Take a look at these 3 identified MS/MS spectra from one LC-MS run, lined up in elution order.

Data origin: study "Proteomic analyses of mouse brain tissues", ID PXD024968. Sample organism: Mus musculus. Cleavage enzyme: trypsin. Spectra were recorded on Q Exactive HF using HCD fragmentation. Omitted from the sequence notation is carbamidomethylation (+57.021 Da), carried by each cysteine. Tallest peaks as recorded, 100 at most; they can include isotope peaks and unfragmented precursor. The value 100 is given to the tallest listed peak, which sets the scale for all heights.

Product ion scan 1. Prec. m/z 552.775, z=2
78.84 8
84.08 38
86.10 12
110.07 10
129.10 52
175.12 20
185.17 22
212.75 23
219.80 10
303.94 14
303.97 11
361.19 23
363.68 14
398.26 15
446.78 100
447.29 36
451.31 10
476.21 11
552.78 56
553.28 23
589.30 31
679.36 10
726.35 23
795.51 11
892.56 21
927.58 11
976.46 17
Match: KSYHIDADR
Confidence: 99%
Also possible: none in contention
Mods: none; Calculated monoisotopic mass: 1103.5360 Da; Explained intensity: 44%; Bonds covered: 6 of 8; Observed mass: 1103.535 Da
Fragment assignments:
  175.12 y1
  361.19 y3
  476.21 y4
  589.30 y5
  726.35 y6
  363.68 y6^2
  976.46 y8
  552.78 p^2
  84.08 immonium K-NH3
  86.10 immonium L/I
  110.07 immonium H
  553.28 p^2 isotope

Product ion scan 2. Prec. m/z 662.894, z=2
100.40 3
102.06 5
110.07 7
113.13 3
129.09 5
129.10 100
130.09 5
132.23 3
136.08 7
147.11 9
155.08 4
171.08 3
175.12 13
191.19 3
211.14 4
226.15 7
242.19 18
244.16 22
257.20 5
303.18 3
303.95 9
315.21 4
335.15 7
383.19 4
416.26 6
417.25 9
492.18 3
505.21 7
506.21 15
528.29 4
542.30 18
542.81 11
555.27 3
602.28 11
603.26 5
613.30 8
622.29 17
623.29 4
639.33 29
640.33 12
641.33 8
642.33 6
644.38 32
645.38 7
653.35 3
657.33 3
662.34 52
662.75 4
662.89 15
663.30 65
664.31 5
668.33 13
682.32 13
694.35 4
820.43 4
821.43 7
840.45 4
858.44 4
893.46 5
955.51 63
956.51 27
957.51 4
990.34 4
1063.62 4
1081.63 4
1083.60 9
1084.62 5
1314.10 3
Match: LKKPDVDITAPK
Confidence: 99%
Also possible: none in contention
Mods: none; Calculated monoisotopic mass: 1323.7762 Da; Explained intensity: 41%; Bonds covered: 6 of 11; Observed mass: 1323.773 Da
Fragment assignments:
  147.11 y1
  244.16 y2
  315.21 y3
  858.44 y8
  955.51 y9
  1083.60 y10
  542.30 y10^2
  242.19 b2
  1081.63 b10
  129.10 y1-H2O
  130.09 y1-NH3
  226.15 y2-H2O
  840.45 y8-H2O
  1063.62 b10-H2O
  662.89 p^2
  542.81 y10^2 isotope
  956.51 y9 isotope
  957.51 y9 2nd isotope

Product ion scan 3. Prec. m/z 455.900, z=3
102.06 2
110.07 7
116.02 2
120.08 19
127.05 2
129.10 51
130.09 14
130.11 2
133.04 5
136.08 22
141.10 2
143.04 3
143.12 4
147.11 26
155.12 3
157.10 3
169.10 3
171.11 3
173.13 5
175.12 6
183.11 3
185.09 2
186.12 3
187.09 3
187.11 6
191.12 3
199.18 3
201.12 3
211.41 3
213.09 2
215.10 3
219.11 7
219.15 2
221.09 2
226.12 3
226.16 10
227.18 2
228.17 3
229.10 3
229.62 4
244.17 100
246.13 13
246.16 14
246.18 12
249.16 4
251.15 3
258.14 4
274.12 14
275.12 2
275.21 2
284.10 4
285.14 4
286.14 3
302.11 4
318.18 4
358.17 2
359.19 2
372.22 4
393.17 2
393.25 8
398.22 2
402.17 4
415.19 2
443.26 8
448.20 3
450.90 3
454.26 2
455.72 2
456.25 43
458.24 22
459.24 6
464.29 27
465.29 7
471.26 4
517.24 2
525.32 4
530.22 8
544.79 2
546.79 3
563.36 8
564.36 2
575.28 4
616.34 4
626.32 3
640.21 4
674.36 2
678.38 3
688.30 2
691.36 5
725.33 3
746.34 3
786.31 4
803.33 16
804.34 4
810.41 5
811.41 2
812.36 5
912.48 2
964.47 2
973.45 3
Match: CLKDGGGDVAFVK
Confidence: 99%
Also possible: none in contention
Mods: only the fixed ones; Calculated monoisotopic mass: 1364.6758 Da; Explained intensity: 38%; Bonds covered: 9 of 12; Observed mass: 1364.678 Da
Fragment assignments:
  147.11 y1
  246.18 y2
  393.25 y3
  464.29 y4
  563.36 y5
  678.38 y6
  964.47 y10
  546.79 y11^2
  274.12 b2
  517.24 b4
  688.30 b7
  803.33 b8
  402.17 b8^2
  973.45 b10
  129.10 y1-H2O
  130.09 y1-NH3
  228.17 y2-H2O
  786.31 b8-NH3
  393.17 b8-H2O^2
  133.04 a1
  246.13 a2
  286.14 int(DVA)
  318.18 int(VAF)
  358.17 int(KDGG)
  120.08 immonium F
  130.11 y1-H2O isotope
  275.12 b2 isotope
  465.29 y4 isotope
  564.36 y5 isotope
  804.34 b8 isotope